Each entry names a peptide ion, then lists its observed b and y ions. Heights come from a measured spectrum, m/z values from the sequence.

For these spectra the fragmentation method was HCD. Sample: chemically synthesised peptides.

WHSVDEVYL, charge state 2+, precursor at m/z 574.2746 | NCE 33
- mz[132.102]=539 [y1]
- mz[295.165]=809 [y2]
- mz[324.146]=569 [b2]
- mz[411.178]=140 [b3]
- mz[625.273]=150 [b5]
- mz[754.315]=999 [b6]
- mz[853.384]=869 [b7]
- mz[1016.447]=110 [b8]

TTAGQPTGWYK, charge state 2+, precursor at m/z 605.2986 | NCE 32
- mz[147.113]=60 [y1]
- mz[203.103]=250 [b2]
- mz[274.140]=20 [b3]
- mz[310.176]=130 [y2]
- mz[331.161]=40 [b4]
- mz[376.192]=30 [y6^2]
- mz[459.220]=30 [b5]
- mz[496.255]=60 [y3]
- mz[553.277]=120 [y4]
- mz[654.325]=70 [y5]
- mz[751.377]=999 [y6]
- mz[879.436]=20 [y7]
- mz[936.457]=280 [y8]
- mz[1007.495]=420 [y9]
- mz[1108.542]=20 [y10]

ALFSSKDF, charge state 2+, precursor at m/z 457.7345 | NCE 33
- mz[166.086]=100 [y1]
- mz[185.128]=729 [b2]
- mz[281.113]=60 [y2]
- mz[332.197]=30 [b3]
- mz[365.674]=90 [y6^2]
- mz[409.208]=500 [y3]
- mz[496.240]=529 [y4]
- mz[583.272]=999 [y5]
- mz[730.341]=789 [y6]
- mz[749.383]=20 [b7]
- mz[843.425]=20 [y7]

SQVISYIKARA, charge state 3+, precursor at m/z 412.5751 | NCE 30
- mz[216.098]=689 [b2]
- mz[223.148]=30 [y4^2]
- mz[246.156]=40 [y2]
- mz[279.690]=80 [y5^2]
- mz[315.166]=60 [b3]
- mz[317.193]=230 [y3]
- mz[361.221]=230 [y6^2]
- mz[404.737]=939 [y7^2]
- mz[445.288]=589 [y4]
- mz[461.279]=679 [y8^2]
- mz[510.814]=460 [y9^2]
- mz[558.372]=430 [y5]
- mz[721.436]=250 [y6]
- mz[808.468]=999 [y7]
- mz[921.552]=90 [y8]

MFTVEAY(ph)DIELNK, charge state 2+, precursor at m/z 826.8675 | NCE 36
- mz[147.113]=420 [y1]
- mz[261.156]=749 [y2]
- mz[279.116]=999 [b2]
- mz[374.240]=679 [y3]
- mz[380.164]=689 [b3]
- mz[503.282]=559 [y4]
- mz[616.366]=380 [y5]
- mz[731.393]=230 [y6]
- mz[974.423]=240 [y7]
- mz[1045.460]=420 [y8]
- mz[1174.503]=170 [y9]
- mz[1273.571]=160 [y10]

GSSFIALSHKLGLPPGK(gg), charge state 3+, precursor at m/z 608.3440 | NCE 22
- mz[145.061]=134 [b2]
- mz[256.645]=119 [y4^2]
- mz[261.156]=254 [y1]
- mz[379.161]=149 [b4]
- mz[415.230]=119 [y3]
- mz[492.245]=164 [b5]
- mz[512.283]=611 [y4]
- mz[563.282]=104 [b6]
- mz[571.322]=194 [b11^2]
- mz[574.333]=179 [y10^2]
- mz[630.875]=298 [y11^2]
- mz[656.375]=626 [b13^2]
- mz[666.393]=984 [y12^2]
- mz[676.366]=89 [b7]
- mz[704.901]=209 [b14^2]
- mz[722.935]=969 [y13^2]
- mz[753.427]=194 [b15^2]
- mz[781.938]=388 [b16^2]
- mz[796.470]=716 [y14^2]
- mz[839.986]=999 [y15^2]
- mz[883.502]=149 [y16^2]
- mz[1311.742]=104 [b13]

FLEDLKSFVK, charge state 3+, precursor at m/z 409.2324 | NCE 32
- mz[147.113]=809 [y1]
- mz[197.128]=30 [y3^2]
- mz[246.181]=310 [y2]
- mz[261.160]=300 [b2]
- mz[304.692]=60 [y5^2]
- mz[361.234]=390 [y6^2]
- mz[390.202]=30 [b3]
- mz[393.250]=180 [y3]
- mz[418.747]=150 [y7^2]
- mz[480.282]=999 [y4]
- mz[483.269]=250 [y8^2]
- mz[505.229]=70 [b4]
- mz[539.811]=230 [y9^2]
- mz[608.377]=719 [y5]
- mz[721.461]=270 [y6]
- mz[833.440]=50 [b7]
- mz[836.488]=559 [y7]
- mz[965.530]=290 [y8]

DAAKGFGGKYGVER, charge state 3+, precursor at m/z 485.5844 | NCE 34
- mz[175.119]=450 [y1]
- mz[187.071]=729 [b2]
- mz[258.108]=90 [b3]
- mz[304.162]=110 [y2]
- mz[312.161]=170 [y5^2]
- mz[376.208]=70 [y6^2]
- mz[386.203]=30 [b4]
- mz[403.230]=120 [y3]
- mz[404.719]=60 [y7^2]
- mz[416.719]=20 [b9^2]
- mz[433.230]=210 [y8^2]
- mz[443.225]=80 [b5]
- mz[460.251]=999 [y4]
- mz[498.251]=50 [b10^2]
- mz[506.764]=110 [y9^2]
- mz[526.762]=30 [b11^2]
- mz[535.275]=589 [y10^2]
- mz[590.293]=40 [b6]
- mz[599.322]=310 [y11^2]
- mz[623.315]=699 [y5]
- mz[634.841]=240 [y12^2]
- mz[670.359]=20 [y13^2]
- mz[704.336]=40 [b8]
- mz[751.410]=30 [y6]
- mz[808.431]=30 [y7]
- mz[832.431]=50 [b9]
- mz[865.453]=90 [y8]

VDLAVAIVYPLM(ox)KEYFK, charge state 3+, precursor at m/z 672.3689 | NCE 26
- mz[147.113]=29 [y1]
- mz[215.103]=426 [b2]
- mz[294.181]=59 [y2]
- mz[328.187]=455 [b3]
- mz[399.224]=411 [b4]
- mz[457.245]=59 [y3]
- mz[498.292]=118 [b5]
- mz[536.281]=250 [y8^2]
- mz[569.329]=59 [b6]
- mz[617.812]=279 [y9^2]
- mz[667.347]=250 [y10^2]
- mz[714.382]=44 [y5]
- mz[723.889]=382 [y11^2]
- mz[759.407]=999 [y12^2]
- mz[808.941]=911 [y13^2]
- mz[844.460]=779 [y14^2]
- mz[901.002]=632 [y15^2]
- mz[958.516]=441 [y16^2]
- mz[1071.554]=485 [y8]
- mz[1234.618]=235 [y9]
- mz[1333.686]=147 [y10]

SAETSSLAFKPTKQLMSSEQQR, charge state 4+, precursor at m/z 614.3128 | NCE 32
- mz[159.076]=982 [b2]
- mz[175.119]=241 [y1]
- mz[288.119]=121 [b3]
- mz[303.178]=52 [y2]
- mz[431.236]=172 [y3]
- mz[560.279]=121 [y4]
- mz[617.814]=86 [y10^2]
- mz[631.340]=69 [y16^3]
- mz[647.311]=344 [y5]
- mz[660.351]=190 [y17^3]
- mz[689.362]=138 [y18^3]
- mz[716.864]=775 [y12^2]
- mz[723.044]=190 [y19^3]
- mz[734.343]=999 [y6]
- mz[766.058]=86 [y20^3]
- mz[780.912]=224 [y13^2]
- mz[854.446]=310 [y14^2]
- mz[865.383]=861 [y7]
- mz[889.965]=603 [y15^2]
- mz[946.507]=207 [y16^2]
- mz[978.467]=482 [y8]
- mz[990.023]=155 [y17^2]
- mz[1022.515]=69 [b10]
- mz[1033.539]=241 [y18^2]
- mz[1106.526]=190 [y9]
- mz[1432.721]=258 [y12]

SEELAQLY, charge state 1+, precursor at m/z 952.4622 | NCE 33
- mz[182.081]=250 [y1]
- mz[217.082]=500 [b2]
- mz[295.165]=130 [y2]
- mz[346.124]=999 [b3]
- mz[459.209]=400 [b4]
- mz[530.246]=360 [b5]
- mz[658.304]=200 [b6]
- mz[771.388]=110 [b7]

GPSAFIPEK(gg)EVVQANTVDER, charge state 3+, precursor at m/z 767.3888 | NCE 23
- mz[175.119]=80 [y1]
- mz[242.114]=50 [b3]
- mz[304.162]=100 [y2]
- mz[313.151]=70 [b4]
- mz[419.188]=30 [y3]
- mz[460.219]=110 [b5]
- mz[516.259]=50 [y9^2]
- mz[518.257]=60 [y4]
- mz[573.303]=390 [b6]
- mz[619.305]=60 [y5]
- mz[635.327]=30 [b11^2]
- mz[733.348]=170 [y6]
- mz[751.384]=70 [y12^2]
- mz[784.409]=50 [b14^2]
- mz[804.385]=220 [y7]
- mz[841.431]=60 [b15^2]
- mz[864.432]=999 [y14^2]
- mz[920.974]=200 [y15^2]
- mz[932.443]=250 [y8]
- mz[994.508]=170 [y16^2]
- mz[1030.026]=70 [y17^2]
- mz[1031.512]=110 [y9]
- mz[1073.542]=60 [y18^2]

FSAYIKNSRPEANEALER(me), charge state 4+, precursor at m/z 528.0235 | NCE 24
- mz[189.135]=30 [y1]
- mz[216.134]=90 [y3^2]
- mz[235.108]=140 [b2]
- mz[251.653]=40 [y4^2]
- mz[318.177]=280 [y2]
- mz[431.261]=789 [y3]
- mz[493.584]=100 [b13^3]
- mz[502.298]=250 [y4]
- mz[509.934]=40 [y13^3]
- mz[536.599]=240 [b14^3]
- mz[560.278]=40 [b15^3]
- mz[601.983]=40 [y15^3]
- mz[625.662]=599 [y16^3]
- mz[631.341]=80 [y5]
- mz[640.987]=110 [b17^3]
- mz[643.328]=100 [y11^2]
- mz[647.333]=70 [b11^2]
- mz[654.673]=999 [y17^3]
- mz[682.852]=210 [b12^2]
- mz[700.350]=150 [y12^2]
- mz[739.873]=599 [b13^2]
- mz[764.397]=30 [y13^2]
- mz[804.394]=729 [b14^2]
- mz[839.913]=170 [b15^2]

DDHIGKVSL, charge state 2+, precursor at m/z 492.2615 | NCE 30
- mz[110.071]=260 [immonium H]
- mz[132.102]=280 [y1]
- mz[219.134]=809 [y2]
- mz[231.061]=40 [b2]
- mz[318.202]=70 [y3]
- mz[333.664]=30 [b6^2]
- mz[368.120]=999 [b3]
- mz[377.235]=949 [y7^2]
- mz[383.198]=120 [b7^2]
- mz[426.714]=380 [b8^2]
- mz[434.748]=260 [y8^2]
- mz[446.297]=40 [y4]
- mz[481.204]=360 [b4]
- mz[503.319]=659 [y5]
- mz[538.226]=110 [b5]
- mz[616.403]=330 [y6]
- mz[666.321]=250 [b6]
- mz[765.389]=260 [b7]
- mz[852.421]=60 [b8]